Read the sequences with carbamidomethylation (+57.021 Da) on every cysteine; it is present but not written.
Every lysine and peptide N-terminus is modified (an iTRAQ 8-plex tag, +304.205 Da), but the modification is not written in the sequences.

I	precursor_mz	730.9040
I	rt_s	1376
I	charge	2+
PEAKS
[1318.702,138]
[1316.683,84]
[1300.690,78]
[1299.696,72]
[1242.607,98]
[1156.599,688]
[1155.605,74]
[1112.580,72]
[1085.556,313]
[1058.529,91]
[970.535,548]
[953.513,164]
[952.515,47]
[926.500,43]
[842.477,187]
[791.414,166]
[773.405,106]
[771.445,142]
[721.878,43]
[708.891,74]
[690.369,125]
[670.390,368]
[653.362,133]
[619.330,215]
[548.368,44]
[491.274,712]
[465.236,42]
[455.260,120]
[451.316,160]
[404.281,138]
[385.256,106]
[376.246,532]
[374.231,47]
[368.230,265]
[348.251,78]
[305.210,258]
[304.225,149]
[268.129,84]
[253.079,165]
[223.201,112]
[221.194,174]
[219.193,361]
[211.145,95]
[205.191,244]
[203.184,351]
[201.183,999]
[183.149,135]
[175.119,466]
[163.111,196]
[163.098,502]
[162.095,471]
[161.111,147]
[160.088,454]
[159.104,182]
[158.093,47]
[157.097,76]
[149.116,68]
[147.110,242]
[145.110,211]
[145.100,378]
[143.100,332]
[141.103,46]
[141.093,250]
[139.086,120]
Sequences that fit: {"ADQATPTSPIR": "99%"}
Molecular formula: C55[13C]7H105N18[15N]O21 | Calculated monoisotopic mass: 1459.7938 Da | Cleavages seen: 7 of 10 | Protein match: Filamin-A (FLNA, P21333) | Position in protein: 853-863
Peaks accounted for: y1-NH3+ 158.093, y1+ 175.119, int PI-CO 183.149, int PI 211.145, whole tag 305.210, a1+ 348.251, y3-NH3+ 368.230, b1+ 376.246, y3+ 385.256, y4-NH3+ 455.260, b2+ 491.274, b3+ 619.330, y6-NH3+ 653.362, y6+ 670.390, b4+ 690.369, y7+ 771.445, b5-H2O+ 773.405, b5+ 791.414, y8+ 842.477, y9-H2O+ 952.515, y9-NH3+ 953.513, y9+ 970.535, b8-H2O+ 1058.529, y10+ 1085.556, b9-H2O+ 1155.605, b9-NH3+ 1156.599

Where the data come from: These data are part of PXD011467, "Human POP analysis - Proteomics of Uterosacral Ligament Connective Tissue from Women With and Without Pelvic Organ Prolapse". The biological material was derived from Homo sapiens. Conditions of this sample: material: uterosacral ligament connective tissue. Digestion protease: trypsin. What were the spectra measured on? Q Exactive.